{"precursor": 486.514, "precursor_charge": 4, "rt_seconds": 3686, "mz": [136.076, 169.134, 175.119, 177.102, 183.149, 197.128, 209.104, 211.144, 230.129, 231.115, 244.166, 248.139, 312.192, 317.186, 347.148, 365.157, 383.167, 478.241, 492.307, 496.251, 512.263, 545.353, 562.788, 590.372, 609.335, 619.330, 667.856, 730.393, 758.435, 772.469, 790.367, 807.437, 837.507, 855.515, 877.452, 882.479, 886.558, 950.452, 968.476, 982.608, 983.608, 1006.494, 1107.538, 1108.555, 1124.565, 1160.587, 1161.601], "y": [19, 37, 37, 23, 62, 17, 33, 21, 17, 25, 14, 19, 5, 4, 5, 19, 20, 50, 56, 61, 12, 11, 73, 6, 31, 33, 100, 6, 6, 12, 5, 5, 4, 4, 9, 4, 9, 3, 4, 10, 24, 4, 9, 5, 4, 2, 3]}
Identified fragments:
- 175.119: y1 +R
- 545.353: y4 +ITR
- 512.263: y8++
- 1124.565: y9 +T
- 562.788: y9++
- 619.330: y10++ +I
- 667.856: y11++ +P
- 209.104: b2 +HA
- 383.167: b4 +SS
- 496.251: b5 +I
- 609.335: b6 +L
- 877.452: y7-NH3
- 1006.494: y8-NH3
- 1107.538: y9-NH3
- 365.157: b4-H2O
- 478.241: b5-H2O
- 183.149: internal LP-CO
- 211.144: internal LP
- 312.192: internal PIT
Potential peptides:
- HASSILPITEFSDITRR: confident
Mods: none | Formula: C85H139N25O27 | Matched intensity: 63% | Cleavages seen: 9 of 16 | Source protein: Lamina-associated polypeptide 2, isoforms beta/delta/epsilon/gamma (Tmpo, Q61029) | Protein's organism: Mus musculus | Order not shown by the fragments: H1-A2, E10-D13, I14-R16

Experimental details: In terms of species, the sample is from Mus musculus. The digestion used trypsin. Which instrument and fragmentation? Q Exactive HF-X and HCD.